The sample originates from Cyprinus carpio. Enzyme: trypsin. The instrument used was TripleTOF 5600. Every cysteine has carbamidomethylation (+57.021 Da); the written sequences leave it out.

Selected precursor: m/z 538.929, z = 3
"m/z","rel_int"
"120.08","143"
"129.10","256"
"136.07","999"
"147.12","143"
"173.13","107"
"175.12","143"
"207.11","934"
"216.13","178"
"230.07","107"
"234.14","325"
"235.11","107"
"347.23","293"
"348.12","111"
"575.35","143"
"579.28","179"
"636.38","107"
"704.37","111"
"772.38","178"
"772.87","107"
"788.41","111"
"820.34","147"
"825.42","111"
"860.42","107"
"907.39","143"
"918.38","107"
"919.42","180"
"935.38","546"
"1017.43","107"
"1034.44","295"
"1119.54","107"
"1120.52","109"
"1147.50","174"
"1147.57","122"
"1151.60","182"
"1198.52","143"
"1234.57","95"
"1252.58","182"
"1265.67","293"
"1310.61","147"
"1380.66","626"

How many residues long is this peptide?
Number of residues: 13.

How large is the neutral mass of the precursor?
That works out to 1613.765 Da: (m/z − 1.00728) × 3.

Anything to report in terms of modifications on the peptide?
None.

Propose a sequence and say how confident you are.
AYDNYQREEVLSK, 99%

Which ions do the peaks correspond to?
y1-H2O 129.10
imm(Y) 136.07
a2 207.11
y2-H2O 216.13
int(DN) 230.07
y2 234.14
b2 235.11
y3 347.23
y5 575.35
y12++ 772.38
y9 1151.60
y10 1265.67
y11 1380.66

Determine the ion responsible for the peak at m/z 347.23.
The annotation at m/z 347.23 is y3, which stands for the last 3 residues (LSK), charge 1+.

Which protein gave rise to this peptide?
Caspase-6 (A0A8C1KC45), residues 97 to 109; number of other genes with the same peptide: 3.

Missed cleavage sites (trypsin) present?
1, on the C-terminal side of R7.

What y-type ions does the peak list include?
y2, y3, y5, y9, y10, y11 and y12.